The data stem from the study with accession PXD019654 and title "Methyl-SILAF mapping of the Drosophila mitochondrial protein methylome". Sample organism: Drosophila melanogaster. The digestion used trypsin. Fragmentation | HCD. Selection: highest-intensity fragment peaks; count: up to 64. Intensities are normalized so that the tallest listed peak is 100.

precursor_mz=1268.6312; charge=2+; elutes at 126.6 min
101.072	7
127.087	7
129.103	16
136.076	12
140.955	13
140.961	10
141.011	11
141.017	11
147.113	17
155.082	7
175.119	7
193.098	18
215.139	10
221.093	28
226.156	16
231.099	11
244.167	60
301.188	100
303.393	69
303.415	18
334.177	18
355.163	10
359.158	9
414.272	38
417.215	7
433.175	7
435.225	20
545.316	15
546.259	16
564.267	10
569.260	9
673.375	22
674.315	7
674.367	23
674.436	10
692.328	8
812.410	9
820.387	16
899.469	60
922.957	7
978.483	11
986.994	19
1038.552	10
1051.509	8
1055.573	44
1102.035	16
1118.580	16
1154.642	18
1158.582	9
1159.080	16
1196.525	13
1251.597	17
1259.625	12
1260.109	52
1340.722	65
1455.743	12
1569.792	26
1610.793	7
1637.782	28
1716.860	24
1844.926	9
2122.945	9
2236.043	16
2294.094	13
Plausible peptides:
- GYLTEQQFNDWVRPEQMLGPK, 90%
Modified residues: none
Elemental formula: C114H170N30O34S
Bond coverage: 18 of 20
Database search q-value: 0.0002
Protein: fumarate hydratase (Fum1, Q8SXM1)
Species: Drosophila melanogaster
Order not shown by the fragments: G1-Y2, P14-E15
Matched peaks: immonium Q at 101.072, GP-CO internal at 127.087, y1-H2O at 129.103, immonium Y at 136.076, y1 at 147.113, GP internal at 155.082, a2 at 193.098, LT internal at 215.139, b2 at 221.093, y2-H2O at 226.156, TE internal at 231.099, y2 at 244.167, y3 at 301.188, b3 at 334.177, PEQ internal at 355.163, TEQ internal at 359.158, y4 at 414.272, b4-H2O at 417.215, b4 at 435.225, y5 at 545.316, b5-H2O at 546.259, b5 at 564.267, y6 at 673.375, b6-H2O at 674.315, b6 at 692.328, b7 at 820.387, y8 at 899.469, y15++ at 922.957, y16-NH3++ at 978.483, y16++ at 986.994, y9-NH3 at 1038.552, y17++ at 1051.509, y9 at 1055.573, y18++ at 1102.035, y10 at 1154.642, y19++ at 1158.582, y19++ iso1 at 1159.080, b10 at 1196.525, parent-H2O++ at 1259.625, parent-NH3++ at 1260.109, y11 at 1340.722, y12 at 1455.743, y13 at 1569.792, b13 at 1637.782, y14 at 1716.860, y15 at 1844.926, b18 at 2236.043